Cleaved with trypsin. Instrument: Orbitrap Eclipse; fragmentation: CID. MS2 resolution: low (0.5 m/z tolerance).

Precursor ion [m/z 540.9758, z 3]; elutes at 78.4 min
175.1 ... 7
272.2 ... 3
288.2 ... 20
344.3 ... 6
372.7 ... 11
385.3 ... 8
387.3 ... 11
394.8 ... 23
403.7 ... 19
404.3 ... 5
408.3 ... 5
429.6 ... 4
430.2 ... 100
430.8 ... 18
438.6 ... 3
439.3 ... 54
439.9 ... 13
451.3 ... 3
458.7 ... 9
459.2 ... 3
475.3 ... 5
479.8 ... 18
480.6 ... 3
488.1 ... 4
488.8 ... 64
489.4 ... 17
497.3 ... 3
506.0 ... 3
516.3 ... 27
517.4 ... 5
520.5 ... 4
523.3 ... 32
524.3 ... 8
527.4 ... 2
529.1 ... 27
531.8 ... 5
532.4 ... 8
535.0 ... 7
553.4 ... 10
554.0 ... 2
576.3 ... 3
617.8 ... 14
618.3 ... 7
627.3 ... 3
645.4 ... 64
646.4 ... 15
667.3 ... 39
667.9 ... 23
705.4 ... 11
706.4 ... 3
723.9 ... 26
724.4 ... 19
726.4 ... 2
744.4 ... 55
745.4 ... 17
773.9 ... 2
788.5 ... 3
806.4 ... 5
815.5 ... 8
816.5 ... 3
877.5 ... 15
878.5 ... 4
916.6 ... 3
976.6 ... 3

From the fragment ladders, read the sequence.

The precursor ion (m/z 540.9758, charge 3+) has a neutral mass of 1619.906 Da.

y fragments, read from the C-terminus, starting with one water and one proton (19.018):
y1 175.1: +156.1 = R
y2 288.2: +113.1 = L/I
y3 387.3: +99.1 = V
y4 516.3: +129.0 = E
y5 645.4: +129.1 = E
y6 744.4: +99.0 = V
y7 815.5: +71.1 = A
y8 916.6: +101.1 = T
What remains between the final y ion and the whole peptide (MH+)? 704.3 = a gap, not read here

For the b series, read from the N-terminus and start from a proton (1.007):
b1 404.3: +403.3 = V with the terminal +304.21
b2 475.3: +71.0 = A
b3 576.3: +101.0 = T
b4 705.4: +129.1 = E
b5 806.4: +101.0 = T
b6 877.5: +71.1 = A
b7 976.6: +99.1 = V

Peptide: [TMTpro]-VATETAVEEVLR | calculated mass: 1619.905 Da. The masses do not tell L from I, so that choice is not read from the ladders.

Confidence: almost certain, 99%
Labelled peaks: 175.1 is y1, 288.2 is y2, 387.3 is y3, 516.3 is y4, 645.4 is y5, 744.4 is y6, 372.7 is y6²⁺, 815.5 is y7, 408.3 is y7²⁺, 916.6 is y8, 458.7 is y8²⁺, 523.3 is y9²⁺, 404.3 is b1, 475.3 is b2, 576.3 is b3, 705.4 is b4, 806.4 is b5, 403.7 is b5²⁺, 877.5 is b6, 439.3 is b6²⁺, 976.6 is b7, 488.8 is b7²⁺, 553.4 is b8²⁺, 617.8 is b9²⁺, 667.3 is b10²⁺, 723.9 is b11²⁺, 627.3 is y5-H2O, 726.4 is y6-H2O, 788.5 is b5-H2O, 430.2 is b6-H2O²⁺, 479.8 is b7-H2O²⁺, 517.4 is y4 iso1, 646.4 is y5 iso1, 706.4 is b4 iso1, 745.4 is y6 iso1, 816.5 is y7 iso1, 878.5 is b6 iso1